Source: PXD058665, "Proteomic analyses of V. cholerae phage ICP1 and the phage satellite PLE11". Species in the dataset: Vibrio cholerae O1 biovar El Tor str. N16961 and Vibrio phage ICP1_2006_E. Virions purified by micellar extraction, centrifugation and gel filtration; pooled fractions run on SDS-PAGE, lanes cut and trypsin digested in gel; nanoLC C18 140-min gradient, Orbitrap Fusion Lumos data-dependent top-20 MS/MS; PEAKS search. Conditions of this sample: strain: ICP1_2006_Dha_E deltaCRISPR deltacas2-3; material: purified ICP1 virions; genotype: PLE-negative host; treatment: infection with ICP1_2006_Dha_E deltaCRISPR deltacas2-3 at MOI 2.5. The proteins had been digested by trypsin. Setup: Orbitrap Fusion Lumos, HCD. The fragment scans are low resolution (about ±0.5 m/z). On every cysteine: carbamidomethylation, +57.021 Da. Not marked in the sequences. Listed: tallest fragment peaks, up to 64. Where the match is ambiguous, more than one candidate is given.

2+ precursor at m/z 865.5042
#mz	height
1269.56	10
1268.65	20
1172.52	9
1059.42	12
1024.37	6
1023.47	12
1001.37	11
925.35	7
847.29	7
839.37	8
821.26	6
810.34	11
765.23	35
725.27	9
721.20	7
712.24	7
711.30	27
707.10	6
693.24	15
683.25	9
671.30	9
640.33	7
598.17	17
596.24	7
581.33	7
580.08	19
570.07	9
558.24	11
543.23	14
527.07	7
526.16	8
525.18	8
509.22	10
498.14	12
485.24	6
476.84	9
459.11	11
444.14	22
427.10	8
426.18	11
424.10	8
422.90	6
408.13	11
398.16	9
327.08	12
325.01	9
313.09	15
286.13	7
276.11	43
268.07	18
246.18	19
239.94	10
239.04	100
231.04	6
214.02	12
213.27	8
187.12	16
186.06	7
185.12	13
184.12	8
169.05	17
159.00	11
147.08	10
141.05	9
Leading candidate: GEFKPAVGTTALVNVVK
Posterior probability: 0.99
Runners-up: none close
Mods: none; Molecular formula: C79H132N20O23; Matched intensity: 28%; Measured neutral mass: 1728.994 Da; Order not fixed by the main ion series: G1-E2, F3-K4, P5-V7, G8-A11, N14-V15
Identified fragments: {"147.08": "y1", "159.00": "a2", "169.05": "b2-H2O", "187.12": "b2", "246.18": "y2", "327.08": "y3-H2O", "444.14": "b4-H2O", "459.11": "y4", "558.24": "y5", "671.30": "y6", "711.30": "b7-H2O", "725.27": "y7-NH3", "1001.37": "y10", "1059.42": "b11", "1172.52": "b12", "1268.65": "y13", "1269.56": "y13 13C"}